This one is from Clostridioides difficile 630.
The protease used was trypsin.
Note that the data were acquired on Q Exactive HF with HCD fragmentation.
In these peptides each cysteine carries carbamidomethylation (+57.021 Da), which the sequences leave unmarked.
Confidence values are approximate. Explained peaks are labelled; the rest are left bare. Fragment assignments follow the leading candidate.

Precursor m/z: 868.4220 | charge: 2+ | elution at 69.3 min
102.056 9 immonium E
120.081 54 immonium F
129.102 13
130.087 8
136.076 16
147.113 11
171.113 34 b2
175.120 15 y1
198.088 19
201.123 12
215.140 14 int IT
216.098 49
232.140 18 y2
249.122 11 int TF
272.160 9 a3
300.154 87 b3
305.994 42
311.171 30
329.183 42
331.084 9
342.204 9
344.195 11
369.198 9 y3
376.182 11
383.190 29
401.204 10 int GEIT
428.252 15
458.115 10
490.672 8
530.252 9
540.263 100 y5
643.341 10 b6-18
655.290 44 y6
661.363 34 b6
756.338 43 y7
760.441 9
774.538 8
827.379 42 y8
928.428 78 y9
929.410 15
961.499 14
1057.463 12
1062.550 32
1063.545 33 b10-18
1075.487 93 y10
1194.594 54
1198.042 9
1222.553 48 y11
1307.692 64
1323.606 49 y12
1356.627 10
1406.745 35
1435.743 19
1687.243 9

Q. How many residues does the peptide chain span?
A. Number of residues: 16.

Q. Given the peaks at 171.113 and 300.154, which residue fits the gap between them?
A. For a gap of 129.041, the match is glutamate (E), with residue mass 129.043.

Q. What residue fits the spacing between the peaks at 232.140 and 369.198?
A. Taking the difference yields 137.058, in agreement with histidine (H), residue mass 137.059.

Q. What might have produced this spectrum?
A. LGEITFFTATDGNHGR
ID confidence: almost certain, 99%
Alternatives: nothing close
Probably mixed in: NTIVIMTSNVGASTIGR (2+, m/z 867.46): b2 at 216.098, b3 at 329.183, b4 at 428.252, y10 at 961.499, y11 at 1062.550